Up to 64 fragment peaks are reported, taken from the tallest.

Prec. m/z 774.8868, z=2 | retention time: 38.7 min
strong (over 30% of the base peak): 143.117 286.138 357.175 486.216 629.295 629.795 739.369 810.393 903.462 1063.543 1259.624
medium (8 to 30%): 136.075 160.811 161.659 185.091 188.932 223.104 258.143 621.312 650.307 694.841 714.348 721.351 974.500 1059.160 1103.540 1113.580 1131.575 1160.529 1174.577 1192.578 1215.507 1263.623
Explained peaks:
810.39	y8
1063.54	y10
1192.58	y11
1263.62	y12
286.14	b2
357.18	b3
486.22	b4
739.37	b6
1131.58	b10
1259.62	b11
694.84	b12²⁺
1174.58	y11-H2O
721.35	b6-H2O
621.31	b11-H2O²⁺
143.12	a1
258.14	a2
650.31	int. PPPTQE
Possible identities:
- (cam)-LDAEPRPPPTQEAA: 75%
- something else: 25%
Observed mass: 1547.759 Da

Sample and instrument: Sample organism: Homo sapiens. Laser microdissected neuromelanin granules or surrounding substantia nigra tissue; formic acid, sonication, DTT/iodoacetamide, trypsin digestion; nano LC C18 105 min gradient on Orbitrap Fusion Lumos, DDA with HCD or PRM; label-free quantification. The protease used was trypsin. Instrument: Orbitrap Fusion Lumos, HCD.